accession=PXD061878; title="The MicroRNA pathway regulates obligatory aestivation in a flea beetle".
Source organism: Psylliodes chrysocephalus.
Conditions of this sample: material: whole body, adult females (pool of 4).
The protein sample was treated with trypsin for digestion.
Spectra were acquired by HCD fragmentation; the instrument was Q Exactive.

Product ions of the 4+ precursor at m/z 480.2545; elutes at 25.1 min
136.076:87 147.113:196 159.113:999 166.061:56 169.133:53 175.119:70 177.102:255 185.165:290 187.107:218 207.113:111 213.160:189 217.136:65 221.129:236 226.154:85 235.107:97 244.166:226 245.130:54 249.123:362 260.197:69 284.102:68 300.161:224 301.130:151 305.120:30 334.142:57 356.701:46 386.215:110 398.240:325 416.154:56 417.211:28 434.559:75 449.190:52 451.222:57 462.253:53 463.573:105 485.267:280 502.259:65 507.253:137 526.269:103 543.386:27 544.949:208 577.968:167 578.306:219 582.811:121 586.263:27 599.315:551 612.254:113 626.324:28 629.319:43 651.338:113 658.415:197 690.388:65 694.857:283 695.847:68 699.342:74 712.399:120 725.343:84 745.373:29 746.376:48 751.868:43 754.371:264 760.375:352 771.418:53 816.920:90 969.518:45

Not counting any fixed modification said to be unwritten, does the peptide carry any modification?
No, none.

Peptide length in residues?
Residue count: 18.

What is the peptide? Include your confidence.
SVVLMSHLGRPDGNPNPK
Match confidence: almost certain, 99%

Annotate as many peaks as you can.
147.113  y1
159.113  a2
185.165  VL-CO internal
187.107  b2
213.160  VL internal
217.136  LM-CO internal
226.154  y2-H2O
244.166  y2
245.130  LM internal
434.559  y12+++
463.573  y13+++
507.253  y14+++
526.269  y10++
544.949  y15+++
577.968  y16+++
578.306  y16+++ isotope
582.811  y11++
599.315  b6-H2O
626.324  y6
651.338  y12++
694.857  y13++
751.868  y14-NH3++
760.375  y14++
816.920  y15++
Further peaks fit a co-eluting peptide: YHDIGLLK, charge 2, m/z 479.77; its peaks: y2 260.197, b2 301.130, b3 416.154, y5 543.386, b5 586.263, y6 658.415, b6 699.342